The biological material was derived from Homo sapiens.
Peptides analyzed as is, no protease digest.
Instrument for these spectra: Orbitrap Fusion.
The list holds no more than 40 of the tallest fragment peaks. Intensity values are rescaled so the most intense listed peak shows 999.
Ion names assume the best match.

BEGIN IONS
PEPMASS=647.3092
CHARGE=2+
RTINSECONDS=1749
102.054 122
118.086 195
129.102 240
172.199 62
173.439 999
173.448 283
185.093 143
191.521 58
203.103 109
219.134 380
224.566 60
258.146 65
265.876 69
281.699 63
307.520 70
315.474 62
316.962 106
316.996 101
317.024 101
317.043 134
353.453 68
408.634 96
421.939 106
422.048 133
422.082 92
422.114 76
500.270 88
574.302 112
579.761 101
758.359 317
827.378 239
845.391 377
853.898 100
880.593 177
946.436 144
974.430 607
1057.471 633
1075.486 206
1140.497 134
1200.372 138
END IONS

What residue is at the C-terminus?
Valine (V)

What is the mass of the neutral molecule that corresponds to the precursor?
Neutral mass: 1292.604 Da; formula: (m/z − 1.00728) × 2.

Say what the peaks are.
immonium E 102.054
y1 118.086
int(TT-H2O) 185.093
int(TT) 203.103
y2 219.134
b2 258.146
b4 500.270
b10-H2O++ 579.761
b6 758.359
b7-H2O 827.378
b7 845.391
a8 946.436
b8 974.430
b9-H2O 1057.471
b9 1075.486

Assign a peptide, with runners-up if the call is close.
#1 KEIEEESETTV	99%